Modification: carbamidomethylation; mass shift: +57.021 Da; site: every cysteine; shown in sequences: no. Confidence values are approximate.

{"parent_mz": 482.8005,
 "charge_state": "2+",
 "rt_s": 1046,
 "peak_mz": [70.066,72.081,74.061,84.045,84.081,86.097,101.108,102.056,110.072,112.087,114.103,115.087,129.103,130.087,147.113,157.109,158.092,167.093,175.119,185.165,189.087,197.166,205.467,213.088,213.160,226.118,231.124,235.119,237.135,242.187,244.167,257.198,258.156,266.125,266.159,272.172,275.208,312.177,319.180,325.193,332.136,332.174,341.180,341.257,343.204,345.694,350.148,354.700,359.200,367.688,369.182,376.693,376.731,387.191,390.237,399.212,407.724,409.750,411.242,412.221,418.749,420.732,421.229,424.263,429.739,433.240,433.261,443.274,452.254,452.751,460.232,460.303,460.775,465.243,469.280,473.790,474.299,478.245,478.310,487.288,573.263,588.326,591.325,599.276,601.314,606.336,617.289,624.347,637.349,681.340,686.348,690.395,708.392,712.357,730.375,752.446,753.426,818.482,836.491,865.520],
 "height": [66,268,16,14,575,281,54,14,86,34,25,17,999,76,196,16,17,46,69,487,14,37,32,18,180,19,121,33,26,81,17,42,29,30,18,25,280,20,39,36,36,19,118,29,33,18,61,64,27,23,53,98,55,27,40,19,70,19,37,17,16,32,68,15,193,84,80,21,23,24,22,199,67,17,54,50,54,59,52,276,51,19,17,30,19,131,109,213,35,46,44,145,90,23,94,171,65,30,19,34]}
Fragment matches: y1 +K at 147.113 | y2 +K at 275.208 | y3 +D at 390.237 | y4 +P at 487.288 | y5 +H at 624.347 | y6 +K at 752.446 | y6^2 at 376.731 | y7 +L at 865.520 | y7^2 at 433.261 | b2 +VL at 213.160 | b3 +K at 341.257 | b4 +H at 478.310 | b6 +PD at 690.395 | b6^2 at 345.694 | b7 +K at 818.482 | b7^2 at 409.750 | y1-H2O at 129.103 | y1-NH3 at 130.087 | y2-H2O at 257.198 | y4-H2O at 469.280 | y5-H2O at 606.336 | y7-H2O^2 at 424.263 | b4-H2O at 460.303 | a2 at 185.165 | p-H2O^2 at 473.790 | internal PD at 213.088 | internal HP at 235.119 | internal LK at 242.187 | internal PDK at 341.180 | internal HPD at 350.148 | internal KHPD at 478.245 | immonium P at 70.066 | immonium V at 72.081 | immonium K-NH3 at 84.081 | immonium L/I at 86.097 | immonium K at 101.108 | immonium H at 110.072
Possible sequences:
1. VLKHPDKK (99%)
PTMs: none
Chemical formula: C44H77N13O11
Backbone bonds with an ion: 7 of 7
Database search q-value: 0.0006
From protein: Protein RRP5 homolog (PDCD11, Q14690)
Location: 1189-1196
Observed mass: 963.586 Da
Order taken from the database: none

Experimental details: The analysed material came from Homo sapiens. The sample: material: anti-Flag immunoprecipitate from whole-cell lysate; extract: Flag affinity pull-down, SDS-PAGE gel bands. Cleaved with trypsin. Instrument = Q Exactive HF; fragmentation = HCD.